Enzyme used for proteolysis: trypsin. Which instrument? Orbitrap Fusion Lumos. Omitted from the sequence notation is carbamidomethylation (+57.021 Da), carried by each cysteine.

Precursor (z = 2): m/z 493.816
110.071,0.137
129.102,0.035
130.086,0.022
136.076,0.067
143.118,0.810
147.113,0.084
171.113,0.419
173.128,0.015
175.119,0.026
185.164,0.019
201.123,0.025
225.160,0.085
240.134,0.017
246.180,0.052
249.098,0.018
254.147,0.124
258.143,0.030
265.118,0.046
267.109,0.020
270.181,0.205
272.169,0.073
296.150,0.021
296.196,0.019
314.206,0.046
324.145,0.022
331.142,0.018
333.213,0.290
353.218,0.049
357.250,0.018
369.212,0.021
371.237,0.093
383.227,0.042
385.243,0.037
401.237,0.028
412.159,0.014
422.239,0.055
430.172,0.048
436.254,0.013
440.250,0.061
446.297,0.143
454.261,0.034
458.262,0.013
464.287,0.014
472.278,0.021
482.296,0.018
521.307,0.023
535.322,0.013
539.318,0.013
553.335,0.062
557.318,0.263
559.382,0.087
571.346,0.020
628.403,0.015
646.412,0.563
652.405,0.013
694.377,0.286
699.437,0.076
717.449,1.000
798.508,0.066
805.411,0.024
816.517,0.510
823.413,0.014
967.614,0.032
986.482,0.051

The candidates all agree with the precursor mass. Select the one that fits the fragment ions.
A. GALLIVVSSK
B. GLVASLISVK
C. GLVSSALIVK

Candidate B.

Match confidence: 0.99
Annotation:
* 147.113 = y1
* 246.180 = y2
* 333.213 = y3
* 446.297 = y4
* 559.382 = y5
* 646.412 = y6
* 717.449 = y7
* 816.517 = y8
* 171.113 = b2
* 270.181 = b3
* 129.102 = y1-18
* 130.086 = y1-17
* 628.403 = y6-18
* 699.437 = y7-18
* 798.508 = y8-18
* 143.118 = a2
* 173.128 = internal SL-28
* 201.123 = internal SL
* 240.134 = internal VAS-18
* 258.143 = internal VAS
* 296.196 = internal SLI-18
* 314.206 = internal SLI
* 385.243 = internal ASLI
* 401.237 = internal SLIS